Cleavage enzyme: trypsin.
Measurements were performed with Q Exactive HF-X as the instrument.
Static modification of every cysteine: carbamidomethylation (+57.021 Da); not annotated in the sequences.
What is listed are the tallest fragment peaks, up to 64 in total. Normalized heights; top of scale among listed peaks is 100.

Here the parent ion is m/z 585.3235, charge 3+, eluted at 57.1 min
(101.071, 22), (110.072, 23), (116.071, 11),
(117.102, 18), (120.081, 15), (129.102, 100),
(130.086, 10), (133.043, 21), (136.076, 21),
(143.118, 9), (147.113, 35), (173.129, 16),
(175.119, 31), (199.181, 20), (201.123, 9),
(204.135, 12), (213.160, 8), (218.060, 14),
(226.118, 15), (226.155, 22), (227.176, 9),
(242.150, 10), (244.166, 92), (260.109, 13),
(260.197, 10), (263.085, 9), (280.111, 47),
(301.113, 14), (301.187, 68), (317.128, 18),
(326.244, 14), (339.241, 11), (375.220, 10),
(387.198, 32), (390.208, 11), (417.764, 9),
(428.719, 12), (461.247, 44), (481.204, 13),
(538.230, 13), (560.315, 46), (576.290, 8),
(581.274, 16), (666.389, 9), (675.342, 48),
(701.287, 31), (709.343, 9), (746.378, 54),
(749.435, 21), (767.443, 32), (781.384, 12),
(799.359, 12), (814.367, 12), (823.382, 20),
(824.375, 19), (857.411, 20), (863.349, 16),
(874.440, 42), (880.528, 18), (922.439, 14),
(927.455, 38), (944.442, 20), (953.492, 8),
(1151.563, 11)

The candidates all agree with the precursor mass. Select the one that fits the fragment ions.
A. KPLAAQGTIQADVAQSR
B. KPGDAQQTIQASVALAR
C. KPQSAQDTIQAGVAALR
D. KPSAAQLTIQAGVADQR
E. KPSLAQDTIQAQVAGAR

A. b and y ions matched to peaks: 12 for A, 2 for B, 3 for C, 2 for D and 2 for E.

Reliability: firm
Peak assignments: 101.071 = imm. Q, 175.119 = y1, 226.155 = b2, 339.241 = b3, 375.220 = b8-H2O++, 390.208 = y3, 428.719 = y8-H2O++, 461.247 = y4, 560.315 = y5, 666.389 = b7, 675.342 = y6, 746.378 = y7, 749.435 = b8-H2O, 767.443 = b8, 857.411 = y8-NH3, 874.440 = y8, 880.528 = b9